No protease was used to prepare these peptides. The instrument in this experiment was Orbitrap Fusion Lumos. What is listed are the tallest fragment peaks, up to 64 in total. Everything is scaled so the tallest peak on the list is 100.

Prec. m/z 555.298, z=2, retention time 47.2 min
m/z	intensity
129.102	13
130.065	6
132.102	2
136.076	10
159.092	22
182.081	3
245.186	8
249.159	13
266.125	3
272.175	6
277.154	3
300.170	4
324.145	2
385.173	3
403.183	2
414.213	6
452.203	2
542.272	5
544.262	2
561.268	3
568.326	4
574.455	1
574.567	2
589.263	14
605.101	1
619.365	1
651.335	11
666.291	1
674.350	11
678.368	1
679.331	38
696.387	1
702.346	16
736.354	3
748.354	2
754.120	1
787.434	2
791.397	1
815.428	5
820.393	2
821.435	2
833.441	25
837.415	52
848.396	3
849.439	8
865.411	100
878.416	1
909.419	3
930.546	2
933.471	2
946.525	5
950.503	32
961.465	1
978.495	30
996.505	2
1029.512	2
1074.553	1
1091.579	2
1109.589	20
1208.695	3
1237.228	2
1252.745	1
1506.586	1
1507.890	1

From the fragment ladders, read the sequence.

In neutral form, the 2+ precursor at m/z 555.298 has a mass of 1108.581 Da.

The y series is read from the C-terminus and starts from water plus a proton (19.018):
y1 132.102: +113.084 = L/I
y2 245.186: +113.084 = L/I
y4 568.326: +323.140 = perhaps H + W (order unknown)
y5 696.387: +128.061 = Q
y6 833.441: +137.054 = H
y7 946.525: +113.084 = L/I
What remains between the final y ion and the whole peptide (MH+)? 163.06 = Y

b series (read from the N-terminus; start 1.007, a proton):
b2 277.154: +276.147 = perhaps L/I + Y (order unknown)
b3 414.213: +137.059 = H
b4 542.272: +128.059 = Q
b5 679.331: +137.059 = H
b6 865.411: +186.080 = W
b7 978.495: +113.084 = L/I
Last b -> MH+ - H2O (whole peptide): 113.08 = L/I

The peptide comes out as YLHQHWIL, calculated mass 1108.582 Da. Caveat: nothing in these steps tells L from I.

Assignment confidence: very strong
Peak assignments: 132.10: y1, 245.19: y2, 568.33: y4, 696.39: y5, 833.44: y6, 946.53: y7, 277.15: b2, 414.21: b3, 542.27: b4, 679.33: b5, 865.41: b6, 978.50: b7, 961.47: b7-NH3, 249.16: a2, 651.34: a5, 837.42: a6, 950.50: a7, 1109.59: precursor, 266.13: internal-HQ, 272.18: internal-WI-CO, 300.17: internal-WI, 324.15: internal-HW, 403.18: internal-HQH, 452.20: internal-QHW, 589.26: internal-HQHW, 136.08: Y immonium, 159.09: W immonium